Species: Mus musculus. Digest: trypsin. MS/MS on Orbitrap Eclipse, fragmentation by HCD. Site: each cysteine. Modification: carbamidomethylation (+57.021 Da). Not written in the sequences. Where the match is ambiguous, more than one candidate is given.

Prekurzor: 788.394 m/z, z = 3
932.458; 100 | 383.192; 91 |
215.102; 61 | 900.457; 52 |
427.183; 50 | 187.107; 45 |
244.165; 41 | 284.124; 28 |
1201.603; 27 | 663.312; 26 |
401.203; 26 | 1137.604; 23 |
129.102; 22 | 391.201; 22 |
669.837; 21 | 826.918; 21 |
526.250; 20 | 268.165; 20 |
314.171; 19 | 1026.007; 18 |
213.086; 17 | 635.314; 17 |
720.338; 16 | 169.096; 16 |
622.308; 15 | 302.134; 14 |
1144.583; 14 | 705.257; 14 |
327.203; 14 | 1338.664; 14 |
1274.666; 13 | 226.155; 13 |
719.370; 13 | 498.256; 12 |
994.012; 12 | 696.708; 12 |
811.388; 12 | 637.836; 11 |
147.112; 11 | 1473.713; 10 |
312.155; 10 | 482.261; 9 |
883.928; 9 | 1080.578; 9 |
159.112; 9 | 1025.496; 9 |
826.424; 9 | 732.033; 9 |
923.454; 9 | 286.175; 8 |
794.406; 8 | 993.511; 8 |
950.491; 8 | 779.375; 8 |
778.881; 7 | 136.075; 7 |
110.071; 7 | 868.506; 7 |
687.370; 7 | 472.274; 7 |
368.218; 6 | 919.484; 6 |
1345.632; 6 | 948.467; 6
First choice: VDVSVPDVDVHGPDWNLKM[Oxidation]PK (prob. 99%)
Modifications: oxidation on M19
Molecular formula: C105H163N27O33S
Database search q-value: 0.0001
Organism: Mus musculus
Residues whose order the peaks leave open: V1-D2, V8-D9, P13-K18
Ions assigned: {"932.458": "y16^2", "383.192": "b4-18", "215.102": "b2", "900.457": "y16-64^2", "427.183": "internal PDVD", "187.107": "a2", "244.165": "y2", "284.124": "internal DVS-18", "1201.603": "y10", "663.312": "internal PDVDVH", "401.203": "b4", "1137.604": "y10-64", "129.102": "y1-18", "391.201": "y3", "669.837": "y11^2", "526.250": "internal PDVDV", "314.171": "b3", "213.086": "internal PD", "302.134": "internal DVS", "1144.583": "y9", "327.203": "y3-64", "1338.664": "y11", "1274.666": "y11-64", "226.155": "y2-18", "719.370": "y12^2", "637.836": "y11-64^2", "147.112": "y1", "312.155": "internal VPD", "482.261": "b5-18", "883.928": "y15^2", "1080.578": "y9-64", "826.424": "y14^2", "923.454": "y16-18^2", "286.175": "a3", "110.071": "Imm-H", "868.506": "y7-64", "687.370": "y12-64^2"}